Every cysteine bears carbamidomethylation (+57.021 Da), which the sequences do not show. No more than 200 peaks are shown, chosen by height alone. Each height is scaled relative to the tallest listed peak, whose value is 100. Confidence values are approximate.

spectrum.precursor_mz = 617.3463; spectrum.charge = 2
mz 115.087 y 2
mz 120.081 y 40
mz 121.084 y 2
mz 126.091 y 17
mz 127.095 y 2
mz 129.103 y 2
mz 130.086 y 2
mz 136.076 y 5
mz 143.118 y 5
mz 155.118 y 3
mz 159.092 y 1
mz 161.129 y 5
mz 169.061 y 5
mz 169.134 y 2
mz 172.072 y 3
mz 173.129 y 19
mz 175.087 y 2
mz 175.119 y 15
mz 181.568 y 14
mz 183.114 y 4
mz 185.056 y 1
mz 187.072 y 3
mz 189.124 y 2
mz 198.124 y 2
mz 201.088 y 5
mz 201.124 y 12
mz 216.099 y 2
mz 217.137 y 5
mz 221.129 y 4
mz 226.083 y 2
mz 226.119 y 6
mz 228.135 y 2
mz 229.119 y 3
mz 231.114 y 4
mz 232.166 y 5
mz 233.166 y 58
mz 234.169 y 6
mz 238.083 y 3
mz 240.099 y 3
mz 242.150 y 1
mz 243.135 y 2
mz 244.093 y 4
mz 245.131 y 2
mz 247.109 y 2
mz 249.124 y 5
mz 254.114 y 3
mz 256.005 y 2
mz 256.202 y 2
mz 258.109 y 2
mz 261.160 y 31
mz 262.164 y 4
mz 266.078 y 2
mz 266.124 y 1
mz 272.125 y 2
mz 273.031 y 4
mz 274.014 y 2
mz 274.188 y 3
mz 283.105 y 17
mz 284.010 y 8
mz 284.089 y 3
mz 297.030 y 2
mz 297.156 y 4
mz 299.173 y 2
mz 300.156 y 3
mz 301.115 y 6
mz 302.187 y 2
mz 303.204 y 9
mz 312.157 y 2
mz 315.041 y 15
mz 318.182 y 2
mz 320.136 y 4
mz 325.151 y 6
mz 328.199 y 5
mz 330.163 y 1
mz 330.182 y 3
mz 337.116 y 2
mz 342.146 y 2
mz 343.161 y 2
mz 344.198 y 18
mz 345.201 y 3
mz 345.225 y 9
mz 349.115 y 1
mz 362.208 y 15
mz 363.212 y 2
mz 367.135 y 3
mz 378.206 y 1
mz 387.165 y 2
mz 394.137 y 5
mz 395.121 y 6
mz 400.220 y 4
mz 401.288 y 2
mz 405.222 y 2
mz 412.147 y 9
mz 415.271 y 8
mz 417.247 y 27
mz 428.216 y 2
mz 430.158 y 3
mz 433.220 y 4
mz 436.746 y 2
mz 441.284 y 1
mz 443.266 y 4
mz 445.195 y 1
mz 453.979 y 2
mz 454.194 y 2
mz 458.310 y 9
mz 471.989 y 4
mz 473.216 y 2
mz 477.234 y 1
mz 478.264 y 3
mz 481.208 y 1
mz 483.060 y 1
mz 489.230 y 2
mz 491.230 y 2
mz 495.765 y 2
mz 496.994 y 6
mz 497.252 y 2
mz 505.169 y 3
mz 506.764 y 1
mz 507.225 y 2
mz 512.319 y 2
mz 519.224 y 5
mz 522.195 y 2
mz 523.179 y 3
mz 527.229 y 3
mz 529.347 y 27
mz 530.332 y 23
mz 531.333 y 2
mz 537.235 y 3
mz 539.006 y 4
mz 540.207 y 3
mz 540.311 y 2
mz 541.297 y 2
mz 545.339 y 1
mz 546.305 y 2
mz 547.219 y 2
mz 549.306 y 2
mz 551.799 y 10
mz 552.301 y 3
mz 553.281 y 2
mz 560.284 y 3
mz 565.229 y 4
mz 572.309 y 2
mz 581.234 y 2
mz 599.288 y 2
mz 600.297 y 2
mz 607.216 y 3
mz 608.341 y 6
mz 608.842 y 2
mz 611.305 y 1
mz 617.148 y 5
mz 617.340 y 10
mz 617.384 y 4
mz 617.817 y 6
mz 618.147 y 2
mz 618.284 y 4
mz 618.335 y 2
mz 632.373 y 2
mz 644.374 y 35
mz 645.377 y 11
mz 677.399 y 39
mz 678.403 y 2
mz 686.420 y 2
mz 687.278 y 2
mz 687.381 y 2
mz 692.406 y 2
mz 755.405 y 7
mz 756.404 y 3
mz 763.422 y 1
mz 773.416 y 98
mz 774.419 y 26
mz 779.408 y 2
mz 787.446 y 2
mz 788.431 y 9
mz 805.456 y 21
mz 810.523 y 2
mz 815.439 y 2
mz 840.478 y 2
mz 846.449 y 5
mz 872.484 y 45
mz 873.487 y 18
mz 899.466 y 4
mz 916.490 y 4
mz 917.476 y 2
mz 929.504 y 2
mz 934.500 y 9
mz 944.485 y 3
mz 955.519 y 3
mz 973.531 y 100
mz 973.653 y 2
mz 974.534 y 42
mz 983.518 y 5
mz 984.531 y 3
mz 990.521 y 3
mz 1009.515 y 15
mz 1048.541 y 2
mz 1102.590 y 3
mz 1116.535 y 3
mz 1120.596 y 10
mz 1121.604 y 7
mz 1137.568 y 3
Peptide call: LFTVEDAIK[Acetyl]R
Chance of being right: 0.99
Share of listed intensity explained: 57% | Backbone bonds with an ion: 9 of 9 | Protein match: Ketol-acid reductoisomerase, mitochondrial (ILV5, P06168) | Cleavage: one end was not made by the enzyme | Residues the ladder does not order: none
Assignments: 973.531 y8 | 773.416 y6 | 233.166 a2 | 872.484 y7 | 974.534 y8 iso1 | 120.081 Imm-F | 644.374 y5 | 261.160 b2 | 529.347 y4 | 774.419 y6 iso1 | 173.129 int(TV-CO) | 873.487 y7 iso1 | 344.198 b3-H2O | 126.091 Imm-K(ac)-NH3 | 362.208 b3 | 175.119 y1 | 201.124 int(TV) | 645.377 y5 iso1 | 1120.596 y9 | 551.799 y9-H2O^2 | 458.310 y3 | 345.225 y2 | 755.405 y6-H2O | 1121.604 y9 iso1 | 234.169 a2 iso1 | 608.341 prec-H2O^2 | 249.124 int(FT) | 143.118 Imm-K(ac) | 328.199 y2-NH3 | 231.114 int(FT-H2O) | 443.266 b4-H2O | 183.114 int(TV-H2O) | 221.129 int(FT-CO) | 262.164 b2 iso1 | 478.264 y8-H2O^2 | 552.301 y9-H2O^2 iso1 | 345.201 b3-H2O iso1 | 955.519 y8-H2O | 1102.590 y9-H2O | 187.072 int(DA) | 229.119 int(VE) | 756.404 y6-H2O iso1 | 300.156 int(DAI) | 608.842 prec-H2O^2 iso1 | 121.084 Imm-F iso1 | 436.746 y7^2 | 127.095 Imm-K(ac)-NH3 iso1 | 572.309 b5-H2O | 512.319 y4-NH3 | 363.212 b3 iso1 | 441.284 y3-NH3 | 445.195 int(TVED) | 477.234 int(FTVE) | 378.206 y6-H2O^2

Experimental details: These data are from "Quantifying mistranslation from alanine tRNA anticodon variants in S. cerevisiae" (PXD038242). The sample under study is from Saccharomyces cerevisiae. The sample: material: cells; medium: medium lacking leucine and uracil. Protein digestion was performed with trypsin. Mass spectrometer: Orbitrap Eclipse. Fragmentation method: HCD.